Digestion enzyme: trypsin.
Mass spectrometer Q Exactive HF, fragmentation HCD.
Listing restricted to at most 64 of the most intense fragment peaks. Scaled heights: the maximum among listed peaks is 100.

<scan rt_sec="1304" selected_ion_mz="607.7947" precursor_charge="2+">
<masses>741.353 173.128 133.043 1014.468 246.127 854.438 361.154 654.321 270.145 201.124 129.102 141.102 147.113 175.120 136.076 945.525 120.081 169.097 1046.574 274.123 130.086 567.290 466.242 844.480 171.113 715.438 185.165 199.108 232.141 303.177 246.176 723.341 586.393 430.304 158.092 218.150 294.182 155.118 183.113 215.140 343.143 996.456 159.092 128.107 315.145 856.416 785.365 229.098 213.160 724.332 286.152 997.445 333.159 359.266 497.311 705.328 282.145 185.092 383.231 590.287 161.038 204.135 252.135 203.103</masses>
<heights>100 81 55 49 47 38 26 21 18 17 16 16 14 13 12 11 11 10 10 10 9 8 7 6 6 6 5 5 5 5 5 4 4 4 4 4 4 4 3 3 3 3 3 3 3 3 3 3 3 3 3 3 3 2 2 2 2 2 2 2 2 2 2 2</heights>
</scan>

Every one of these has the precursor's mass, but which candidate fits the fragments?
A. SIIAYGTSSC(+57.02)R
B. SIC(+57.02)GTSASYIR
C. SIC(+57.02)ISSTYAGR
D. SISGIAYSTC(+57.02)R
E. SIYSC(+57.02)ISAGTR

Best fit: C
b and y ions matched in the spectrum: 3 for A, 5 for B, 11 for C, 3 for D and 5 for E.

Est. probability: 99%
Ion assignments: immonium C(cam) at 133.043; immonium Y at 136.076; y1-17 at 158.092; a2 at 173.128; y1 at 175.120; b2-18 at 183.113; b2 at 201.124; y2 at 232.141; int(IC(+57.02)-28) at 246.127; int(IC(+57.02)) at 274.123; y3-17 at 286.152; y3 at 303.177; a3 at 333.159; b3-18 at 343.143; b3 at 361.154; y4 at 466.242; y5 at 567.290; y6 at 654.321; y7-18 at 723.341; y7-17 at 724.332; y7 at 741.353; y8 at 854.438; y9-18 at 996.456; y9-17 at 997.445; y9 at 1014.468